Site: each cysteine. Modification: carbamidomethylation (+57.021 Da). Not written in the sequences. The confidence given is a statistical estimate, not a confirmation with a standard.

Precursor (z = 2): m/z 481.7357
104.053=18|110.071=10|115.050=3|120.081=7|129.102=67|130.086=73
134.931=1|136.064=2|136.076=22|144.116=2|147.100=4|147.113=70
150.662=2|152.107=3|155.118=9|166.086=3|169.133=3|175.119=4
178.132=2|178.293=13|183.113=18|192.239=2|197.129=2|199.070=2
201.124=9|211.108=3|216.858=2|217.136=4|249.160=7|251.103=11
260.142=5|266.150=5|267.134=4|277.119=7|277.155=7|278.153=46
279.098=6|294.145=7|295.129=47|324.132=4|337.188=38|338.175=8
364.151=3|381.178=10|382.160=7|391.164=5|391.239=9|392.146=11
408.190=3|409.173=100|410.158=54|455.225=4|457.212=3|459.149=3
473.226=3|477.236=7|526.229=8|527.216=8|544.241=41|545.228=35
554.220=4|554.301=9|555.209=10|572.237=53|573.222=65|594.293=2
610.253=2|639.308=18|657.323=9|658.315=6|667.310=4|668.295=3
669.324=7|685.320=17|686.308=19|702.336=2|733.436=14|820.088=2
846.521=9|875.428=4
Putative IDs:
#1 VPPPYDM[Oxidation]K	0.60
#2 something unlisted	0.40
Fragment annotation: 147.113 -> y1, 294.145 -> y2, 409.173 -> y3, 572.237 -> y4, 197.129 -> b2, 391.239 -> b4, 554.301 -> b5, 669.324 -> b6, 129.102 -> y1-18, 130.086 -> y1-17, 277.119 -> y2-17, 391.164 -> y3-18, 392.146 -> y3-17, 554.220 -> y4-18, 555.209 -> y4-17, 169.133 -> a2, 473.226 -> precursor-17^2+, 455.225 -> PPPY internal, 104.053 -> Imm-M, 136.076 -> Imm-Y

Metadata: The study covers Homo sapiens and Mus musculus. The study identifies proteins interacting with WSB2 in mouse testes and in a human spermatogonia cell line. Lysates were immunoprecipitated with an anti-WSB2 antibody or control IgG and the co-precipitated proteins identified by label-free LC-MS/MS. Experimental condition: material: testis lysate; treatment: control IgG pull-down. The proteins had been digested by trypsin. Spectra were acquired on Orbitrap Fusion Lumos. The software merged each recognised isotope cluster into one peak at charge 1.